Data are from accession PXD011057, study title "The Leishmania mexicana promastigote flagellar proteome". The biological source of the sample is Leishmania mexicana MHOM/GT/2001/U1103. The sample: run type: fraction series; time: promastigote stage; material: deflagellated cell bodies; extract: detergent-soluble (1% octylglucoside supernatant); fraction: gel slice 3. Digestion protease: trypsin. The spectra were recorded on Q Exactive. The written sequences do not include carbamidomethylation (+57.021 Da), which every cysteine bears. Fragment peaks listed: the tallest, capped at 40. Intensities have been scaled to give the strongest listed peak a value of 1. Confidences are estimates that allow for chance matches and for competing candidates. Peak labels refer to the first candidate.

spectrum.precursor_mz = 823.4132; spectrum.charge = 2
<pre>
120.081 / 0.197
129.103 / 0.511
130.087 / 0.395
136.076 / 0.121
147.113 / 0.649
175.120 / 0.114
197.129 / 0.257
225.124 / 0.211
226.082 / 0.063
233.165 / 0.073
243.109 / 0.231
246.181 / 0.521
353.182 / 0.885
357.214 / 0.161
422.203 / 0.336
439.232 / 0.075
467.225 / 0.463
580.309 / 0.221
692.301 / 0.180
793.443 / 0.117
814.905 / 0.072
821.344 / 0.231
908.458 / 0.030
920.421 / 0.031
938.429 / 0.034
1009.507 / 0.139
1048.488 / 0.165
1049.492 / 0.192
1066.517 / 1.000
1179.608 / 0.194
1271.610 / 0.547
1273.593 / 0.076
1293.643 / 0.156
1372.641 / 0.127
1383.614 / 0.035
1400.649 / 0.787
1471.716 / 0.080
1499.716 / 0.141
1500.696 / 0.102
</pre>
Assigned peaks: {"147.113": "y1 +K", "246.181": "y2 +V", "908.458": "y7", "1066.517": "y9 +GT", "1179.608": "y10 +L", "1293.643": "y11 +N", "225.124": "b2 +[Gln->pyro-Glu]-QL", "353.182": "b3 +Q", "467.225": "b4 +N", "580.309": "b5 +L", "1009.507": "b9", "1271.610": "b11 +FD", "1400.649": "b12 +E", "1499.716": "b13 +V", "129.103": "y1-H2O", "130.087": "y1-NH3", "357.214": "y3-H2O", "1049.492": "y9-NH3", "1383.614": "b12-NH3", "197.129": "a2", "439.232": "a4", "1471.716": "a13", "814.905": "prec-NH3(2+)", "243.109": "internal QN", "120.081": "F immonium"}
Sequence: [Gln->pyro-Glu]-QLQNLGTDRFDEVK
Assignment confidence: firm
Modifications: cyclisation to pyroglutamate on the N-terminus | Calculated monoisotopic mass: 1644.8107 Da | Precursor mass error: +0.7 ppm | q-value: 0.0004 | Neutral mass: 1644.812 Da